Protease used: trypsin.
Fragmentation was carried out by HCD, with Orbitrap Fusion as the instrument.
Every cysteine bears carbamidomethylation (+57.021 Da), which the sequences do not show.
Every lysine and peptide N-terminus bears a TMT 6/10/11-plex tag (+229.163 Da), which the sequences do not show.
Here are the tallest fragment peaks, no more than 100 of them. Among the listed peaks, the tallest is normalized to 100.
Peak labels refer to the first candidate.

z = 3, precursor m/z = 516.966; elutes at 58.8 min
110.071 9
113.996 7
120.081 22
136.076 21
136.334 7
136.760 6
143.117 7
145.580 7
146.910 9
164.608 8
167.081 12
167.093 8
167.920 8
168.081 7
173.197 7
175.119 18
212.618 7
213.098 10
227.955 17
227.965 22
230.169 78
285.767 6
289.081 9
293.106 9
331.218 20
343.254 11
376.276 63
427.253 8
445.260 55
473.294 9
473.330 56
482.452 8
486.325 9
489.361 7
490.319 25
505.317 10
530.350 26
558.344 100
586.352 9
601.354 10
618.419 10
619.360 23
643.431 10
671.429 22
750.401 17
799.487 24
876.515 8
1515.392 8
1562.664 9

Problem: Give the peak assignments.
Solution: 376.28 y_1 +K; 490.32 y_2 +N; 619.36 y_3 +E; 750.40 y_4 +M; 445.26 b_3 +GGT; 558.34 b_4 +L; 671.43 b_5 +I; 799.49 b_6 +Q; 473.29 y_2-17; 601.35 y_3-18; 427.25 b_3-18; 530.35 a_4; 643.43 a_5; 230.17 tag ion

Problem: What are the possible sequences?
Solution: GGTLIQMENK (high, 99%)

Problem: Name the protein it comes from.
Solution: UTP--glucose-1-phosphate uridylyltransferase (Ugp, Q9VSW1), residues 303 to 312; it is shared, with other genes numbering 1.

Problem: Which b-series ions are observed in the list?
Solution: b3, b4, b5 and b6.

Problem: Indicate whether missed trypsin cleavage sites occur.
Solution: It has none.